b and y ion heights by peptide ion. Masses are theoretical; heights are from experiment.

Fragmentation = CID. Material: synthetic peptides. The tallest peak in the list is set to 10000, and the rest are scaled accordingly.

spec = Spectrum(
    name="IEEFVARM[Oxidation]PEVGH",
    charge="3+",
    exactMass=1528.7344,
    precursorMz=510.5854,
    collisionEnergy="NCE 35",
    mass=np.array([156.077,213.098,243.134,312.167,372.177,421.203,423.229,456.721,496.747,538.262,579.790,618.313,644.311,685.297,687.840,689.350,708.832]),
    intensity=np.array([102,102,1938,204,408,510,306,1938,1021,510,3469,306,10000,306,204,204,3979]),
    label=["y1","y2","b2","y3","b3","y7²⁺","b7²⁺","y8²⁺","b8²⁺","y5","y10²⁺","b5","y11²⁺","y6","b12²⁺","b6","y12²⁺"]
)

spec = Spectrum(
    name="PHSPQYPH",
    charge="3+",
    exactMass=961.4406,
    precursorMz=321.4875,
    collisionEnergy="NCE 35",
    mass=np.array([156.077,208.600,210.106,235.119,253.130,272.629,274.135,322.151,355.666,364.672,404.193,416.193,419.204,433.201,544.251,547.262]),
    intensity=np.array([4199,500,800,4399,2900,200,10000,200,1400,1000,200,7598,400,200,400,1300]),
    label=["y1","y3²⁺","b4²⁺","b2","y2","y4²⁺","b5²⁺","b3","b6²⁺","y6²⁺","b7²⁺","y3","b4","y7²⁺","y4","b5"]
)

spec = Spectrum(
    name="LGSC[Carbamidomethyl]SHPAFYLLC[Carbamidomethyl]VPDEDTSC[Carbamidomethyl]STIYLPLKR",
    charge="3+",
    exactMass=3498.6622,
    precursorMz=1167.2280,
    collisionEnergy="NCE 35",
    mass=np.array([416.298,418.175,451.795,479.216,502.319,505.208,513.351,545.835,560.748,617.290,625.850,626.435,642.266,669.366,673.832,719.890,739.319,753.847,777.403,789.498,803.381,810.356,841.925,851.908,899.438,902.582,909.421,947.964,957.425,973.942,997.499,1003.630,1031.456,1077.514,1081.980,1090.662,1120.488,1125.496,1134.056,1190.598,1205.511,1233.572,1249.027,1250.693,1299.551,1337.725,1345.664,1346.656,1381.182,1429.709,1437.625,1438.772,1494.167,1506.687,1541.754,1542.693,1553.799,1599.235,1605.755,1621.770,1665.286,1682.842,1693.796,1702.808,1797.869,1817.835,1894.922,1993.990]),
    intensity=np.array([400,200,200,500,500,200,4800,200,500,1200,1000,2600,2700,800,800,1400,400,500,900,4900,500,1200,1200,400,500,1899,500,10000,1500,700,2400,1700,700,4399,1801,2500,2700,2900,1400,1000,200,1500,400,1600,600,1801,1200,3301,800,6099,700,2200,800,1400,900,1500,1000,500,3799,400,400,800,200,300,200,800,2600,400]),
    label=["y3","b4","y7²⁺","b9²⁺","y8²⁺","b5","y4","y9²⁺","b10²⁺","b11²⁺","y10²⁺","y5","b6","y11²⁺","b12²⁺","y12²⁺","b7","b13²⁺","y13²⁺","y6","b14²⁺","b8","y14²⁺","b15²⁺","y15²⁺","y7","b16²⁺","y16²⁺","b9","b17²⁺","y17²⁺","y8","b18²⁺","y18²⁺","b19²⁺","y9","b10","b20²⁺","y19²⁺","y20²⁺","b21²⁺","b11","b22²⁺","y10","b23²⁺","y11","y22²⁺","b12","y23²⁺","y24²⁺","b25²⁺","y12","b26²⁺","b13","y26²⁺","b27²⁺","y13","b28²⁺","b14","y27²⁺","y28²⁺","y14","y29²⁺","b15","y15","b16","y16","y17"]
)